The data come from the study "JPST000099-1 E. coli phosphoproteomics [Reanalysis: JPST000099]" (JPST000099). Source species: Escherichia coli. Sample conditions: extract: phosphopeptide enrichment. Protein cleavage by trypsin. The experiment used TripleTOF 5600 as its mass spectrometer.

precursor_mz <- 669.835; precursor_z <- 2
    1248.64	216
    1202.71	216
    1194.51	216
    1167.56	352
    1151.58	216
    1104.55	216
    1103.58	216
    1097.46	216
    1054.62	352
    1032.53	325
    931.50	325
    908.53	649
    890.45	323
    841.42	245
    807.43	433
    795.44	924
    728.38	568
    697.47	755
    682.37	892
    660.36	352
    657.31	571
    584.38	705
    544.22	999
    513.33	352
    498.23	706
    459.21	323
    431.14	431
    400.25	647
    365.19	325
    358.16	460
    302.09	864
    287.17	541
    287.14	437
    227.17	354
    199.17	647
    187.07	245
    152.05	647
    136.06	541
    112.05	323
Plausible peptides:
1. DADELLAILAS[+79.9663]K (confident)
Molecular formula: C55H96N13O23P | Theoretical neutral mass: 1337.6480 Da | Matched intensity: 50% | Bonds covered: 6 of 11 | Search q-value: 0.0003 | From protein: Trehalose-6-phosphate hydrolase (treC, P28904) | Protein's organism: Escherichia coli | Residues whose order the peaks leave open: D1-A2, A7-I8, L9-K12
Fragment ions: 187.07 [b2]; 287.17 [y3-H3PO4]; 302.09 [b3]; 358.16 [internal-DEL]; 400.25 [y4-H3PO4]; 431.14 [b4]; 498.23 [y4]; 544.22 [b5]; 584.38 [y6-H3PO4]; 657.31 [b6]; 697.47 [y7-H3PO4]; 795.44 [y7]; 841.42 [b8]; 908.53 [y8]; 1054.62 [y10-H3PO4]